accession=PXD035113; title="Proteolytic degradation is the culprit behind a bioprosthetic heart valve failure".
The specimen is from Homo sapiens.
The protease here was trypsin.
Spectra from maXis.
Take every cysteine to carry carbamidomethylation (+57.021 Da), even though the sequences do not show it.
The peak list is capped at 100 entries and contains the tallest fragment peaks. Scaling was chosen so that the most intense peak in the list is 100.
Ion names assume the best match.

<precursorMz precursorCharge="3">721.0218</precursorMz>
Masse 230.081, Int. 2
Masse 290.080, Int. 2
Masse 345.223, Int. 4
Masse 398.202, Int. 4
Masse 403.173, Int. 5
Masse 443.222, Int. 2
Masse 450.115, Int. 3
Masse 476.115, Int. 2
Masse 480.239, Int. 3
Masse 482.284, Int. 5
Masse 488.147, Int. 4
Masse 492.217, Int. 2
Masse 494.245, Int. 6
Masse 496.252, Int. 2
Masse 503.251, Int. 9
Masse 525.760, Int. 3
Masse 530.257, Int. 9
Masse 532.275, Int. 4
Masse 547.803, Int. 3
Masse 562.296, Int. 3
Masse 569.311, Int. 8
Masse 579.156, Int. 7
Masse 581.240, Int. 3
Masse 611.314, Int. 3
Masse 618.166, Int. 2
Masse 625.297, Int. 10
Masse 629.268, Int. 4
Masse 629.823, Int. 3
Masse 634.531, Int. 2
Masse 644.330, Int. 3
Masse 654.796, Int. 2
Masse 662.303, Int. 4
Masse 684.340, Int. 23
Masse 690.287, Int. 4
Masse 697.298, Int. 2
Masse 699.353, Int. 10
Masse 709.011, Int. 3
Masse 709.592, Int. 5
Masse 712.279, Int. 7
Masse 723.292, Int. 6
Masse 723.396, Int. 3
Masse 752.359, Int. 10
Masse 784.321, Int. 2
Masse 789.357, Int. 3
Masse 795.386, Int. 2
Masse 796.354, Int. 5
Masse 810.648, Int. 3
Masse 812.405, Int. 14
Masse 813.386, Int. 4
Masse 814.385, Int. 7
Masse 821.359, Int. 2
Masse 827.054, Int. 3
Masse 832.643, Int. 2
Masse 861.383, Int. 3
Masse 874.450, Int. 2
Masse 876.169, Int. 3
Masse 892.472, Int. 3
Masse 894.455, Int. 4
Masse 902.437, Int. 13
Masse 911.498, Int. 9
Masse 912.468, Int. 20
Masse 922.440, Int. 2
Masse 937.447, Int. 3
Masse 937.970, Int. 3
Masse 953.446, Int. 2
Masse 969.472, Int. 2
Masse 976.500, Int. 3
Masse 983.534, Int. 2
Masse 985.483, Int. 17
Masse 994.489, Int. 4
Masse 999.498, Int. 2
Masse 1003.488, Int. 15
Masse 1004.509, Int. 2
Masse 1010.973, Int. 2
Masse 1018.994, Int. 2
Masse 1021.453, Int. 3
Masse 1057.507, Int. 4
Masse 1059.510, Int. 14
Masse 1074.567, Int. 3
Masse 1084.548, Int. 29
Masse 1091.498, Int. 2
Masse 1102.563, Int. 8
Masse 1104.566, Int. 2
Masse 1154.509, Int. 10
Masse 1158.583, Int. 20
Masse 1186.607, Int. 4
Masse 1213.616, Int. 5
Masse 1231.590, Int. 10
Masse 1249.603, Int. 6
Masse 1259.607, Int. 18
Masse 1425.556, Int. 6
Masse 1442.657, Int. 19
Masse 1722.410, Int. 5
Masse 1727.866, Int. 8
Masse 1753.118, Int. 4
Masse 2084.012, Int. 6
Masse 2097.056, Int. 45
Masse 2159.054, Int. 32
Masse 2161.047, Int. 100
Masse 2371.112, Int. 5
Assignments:
| m/z | ion |
|---|---|
| 345.223 | y3 |
| 482.284 | y4 |
| 530.257 | y9++ |
| 569.311 | y5 |
| 625.297 | b11++ |
| 684.340 | y6 |
| 789.357 | b7 |
| 795.386 | y7-H2O |
| 796.354 | y7-NH3 |
| 813.386 | y7 |
| 874.450 | a8 |
| 894.455 | y8-H2O |
| 902.437 | b8 |
| 912.468 | y8 |
| 937.447 | y17++ |
| 985.483 | b9-H2O |
| 1003.488 | b9 |
| 1074.567 | a10 |
| 1084.548 | b10-H2O |
| 1102.563 | b10 |
| 1231.590 | b11-H2O |
| 1249.603 | b11 |
| 1259.607 | y11 |
| 2161.047 | precursor |
Possible identities:
1. MRPSTDTITVM(+15.99)VEN(+0.98)SHGLR (prob. 99%)
PTMs: oxidation on M11 and deamidation on N14
Formula: C88H149N27O32S2
Matched intensity: 44%
Bonds covered: 11 of 18